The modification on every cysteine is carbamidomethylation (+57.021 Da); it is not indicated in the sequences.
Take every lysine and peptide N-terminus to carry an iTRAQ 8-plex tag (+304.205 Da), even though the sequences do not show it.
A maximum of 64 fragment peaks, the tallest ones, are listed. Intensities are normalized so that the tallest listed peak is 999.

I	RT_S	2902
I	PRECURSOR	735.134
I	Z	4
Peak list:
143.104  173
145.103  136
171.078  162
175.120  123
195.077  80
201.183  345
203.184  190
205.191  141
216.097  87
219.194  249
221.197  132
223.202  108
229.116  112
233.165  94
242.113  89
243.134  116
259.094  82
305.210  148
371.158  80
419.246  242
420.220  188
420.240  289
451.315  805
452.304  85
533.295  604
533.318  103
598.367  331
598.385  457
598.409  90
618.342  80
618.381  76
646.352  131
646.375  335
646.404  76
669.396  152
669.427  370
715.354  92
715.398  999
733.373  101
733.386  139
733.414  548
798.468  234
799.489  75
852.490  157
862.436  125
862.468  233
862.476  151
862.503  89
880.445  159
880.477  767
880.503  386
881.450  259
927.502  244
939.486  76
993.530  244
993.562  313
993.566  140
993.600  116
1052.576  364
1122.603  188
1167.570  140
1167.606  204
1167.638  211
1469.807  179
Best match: NNLSFIETSALDSTNVEEAFK (high)
Mods: only the fixed ones | Chemical formula: C115[13C]14H205N31[15N]2O44 | Monoisotopic mass: 2936.5229 Da | Share of listed intensity explained: 47% | Measured neutral mass: 2936.507 Da | Order not fixed by the main ion series: T8-V16
Peak assignments: 451.315: y1; 598.385: y2; 669.427: y3; 798.468: y4; 927.502: y5; 419.246: b1; 533.295: b2; 646.375: b3; 733.414: b4; 880.477: b5; 993.566: b6; 1122.603: b7; 715.398: b4-H2O; 862.476: b5-H2O; 618.381: a3; 216.097: int(TN); 229.116: int(LD); 243.134: int(IE); 305.210: tag ion

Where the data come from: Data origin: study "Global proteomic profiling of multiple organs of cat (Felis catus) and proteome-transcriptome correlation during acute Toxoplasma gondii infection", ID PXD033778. Sample source (organism): Felis catus. Conditions of this sample: time: 7 days post-infection. The proteins had been digested by trypsin. The instrument in this experiment was TripleTOF 5600.